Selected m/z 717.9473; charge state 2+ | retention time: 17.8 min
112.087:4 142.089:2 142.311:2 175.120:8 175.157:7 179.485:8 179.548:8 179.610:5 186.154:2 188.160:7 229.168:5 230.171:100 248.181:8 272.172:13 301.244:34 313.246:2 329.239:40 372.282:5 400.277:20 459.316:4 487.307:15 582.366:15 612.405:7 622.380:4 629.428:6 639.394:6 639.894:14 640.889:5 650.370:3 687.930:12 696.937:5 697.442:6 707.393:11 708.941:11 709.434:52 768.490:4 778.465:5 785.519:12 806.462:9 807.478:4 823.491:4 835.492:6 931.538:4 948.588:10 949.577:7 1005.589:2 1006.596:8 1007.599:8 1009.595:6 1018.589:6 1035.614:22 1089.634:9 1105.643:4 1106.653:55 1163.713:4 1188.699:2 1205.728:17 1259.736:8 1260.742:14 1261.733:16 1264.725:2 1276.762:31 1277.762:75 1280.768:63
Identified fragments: 230.171 = whole tag, 1106.653 = y8, 709.434 = parent-NH3²⁺, 329.239 = b1, 301.244 = a1, 1035.614 = y7, 400.277 = b2, 582.366 = b7²⁺, 487.307 = b3, 272.172 = y2, 785.519 = y5, 707.393 = b5, 708.941 = parent-H2O²⁺, 948.588 = y6, 806.462 = b6, 1089.634 = y8-NH3, 175.120 = y1, 612.405 = y3-NH3, 629.428 = y3, 1018.589 = y7-NH3, 778.465 = a6, 372.282 = a2, 112.087 = R-NH3 immonium, 622.380 = b8-NH3²⁺, 768.490 = y5-NH3, 459.316 = a3, 1163.713 = b7, 650.370 = b4
Putative IDs: {"(tmt)-VASYGVK(tmt)PR": "almost certain, 99%"}
Modified residues: a TMT 6/10/11-plex tag on the N-terminus and a TMT 6/10/11-plex tag on K7 | Molecular formula: C60[13C]8H113N15[15N]2O16 | Theoretical neutral mass: 1433.8760 Da | Matched intensity: 56% | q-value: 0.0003 | Organism: Homo sapiens | Precursor neutral mass: 1433.880 Da

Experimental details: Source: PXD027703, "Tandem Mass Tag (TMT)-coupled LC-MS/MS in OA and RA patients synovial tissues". Sample organism: Homo sapiens. Sample conditions: run type: fraction series; material: synovial tissue; mixed groups: rheumatoid arthritis pools and osteoarthritis pools; extract: high pH reversed-phase peptide fraction. Proteins were proteolysed with trypsin. Run on Q Exactive, fragmented with HCD.